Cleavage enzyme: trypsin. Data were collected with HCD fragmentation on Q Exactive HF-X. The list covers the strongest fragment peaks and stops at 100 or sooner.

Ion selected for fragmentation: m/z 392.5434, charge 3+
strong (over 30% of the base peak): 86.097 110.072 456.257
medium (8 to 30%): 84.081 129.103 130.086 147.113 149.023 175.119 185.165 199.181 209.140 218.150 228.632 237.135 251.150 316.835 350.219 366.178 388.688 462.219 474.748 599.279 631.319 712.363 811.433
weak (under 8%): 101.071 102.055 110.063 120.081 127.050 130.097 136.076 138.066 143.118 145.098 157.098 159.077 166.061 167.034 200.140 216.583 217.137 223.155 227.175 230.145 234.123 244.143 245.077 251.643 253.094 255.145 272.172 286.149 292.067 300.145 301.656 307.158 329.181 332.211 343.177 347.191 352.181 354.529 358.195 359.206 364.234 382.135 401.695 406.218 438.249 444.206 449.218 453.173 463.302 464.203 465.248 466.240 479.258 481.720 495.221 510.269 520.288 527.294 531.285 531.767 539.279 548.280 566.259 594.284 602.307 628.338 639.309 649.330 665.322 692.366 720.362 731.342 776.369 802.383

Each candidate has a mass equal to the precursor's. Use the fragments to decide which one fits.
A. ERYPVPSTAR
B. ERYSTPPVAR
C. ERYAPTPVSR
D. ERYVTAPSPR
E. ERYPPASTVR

D fits best. Compare the matched b and y ions: 4 for A, 3 for B, 3 for C, 12 for D and 3 for E.

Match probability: 99%
Identified fragments:
ion	m/z
y1	175.119
y2	272.172
y3	359.206
y4	456.257
y4(2+)	228.632
y5	527.294
y6	628.338
b2	286.149
b3	449.218
b4	548.280
b5	649.330
b6	720.362
y2-NH3	255.145
y4-H2O	438.249
y5-NH3	510.269
b5-H2O	631.319
b6-NH3(2+)	352.181
a1	102.055
a4	520.288
Y immonium	136.076